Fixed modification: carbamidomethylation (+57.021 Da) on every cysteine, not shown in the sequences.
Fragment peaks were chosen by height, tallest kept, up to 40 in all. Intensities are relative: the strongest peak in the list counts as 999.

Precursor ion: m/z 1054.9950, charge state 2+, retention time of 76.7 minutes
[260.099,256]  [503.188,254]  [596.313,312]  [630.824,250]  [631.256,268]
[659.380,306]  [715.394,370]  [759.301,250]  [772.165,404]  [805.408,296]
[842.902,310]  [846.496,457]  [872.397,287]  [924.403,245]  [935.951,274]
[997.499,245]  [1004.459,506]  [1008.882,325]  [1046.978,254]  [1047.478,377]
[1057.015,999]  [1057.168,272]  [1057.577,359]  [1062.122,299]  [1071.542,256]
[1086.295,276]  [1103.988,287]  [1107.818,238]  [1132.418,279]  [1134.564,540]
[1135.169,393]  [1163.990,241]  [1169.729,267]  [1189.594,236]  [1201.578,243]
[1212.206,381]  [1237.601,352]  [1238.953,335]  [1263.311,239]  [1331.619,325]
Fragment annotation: nothing assigned
Candidate: no confident match

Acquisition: This one is from Homo sapiens. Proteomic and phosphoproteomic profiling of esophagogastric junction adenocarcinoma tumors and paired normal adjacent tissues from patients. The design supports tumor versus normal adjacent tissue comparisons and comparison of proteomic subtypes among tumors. The sample: material: esophagogastric junction tissue. Peptides were generated by digestion with trypsin. For these measurements the instrument was autoflex.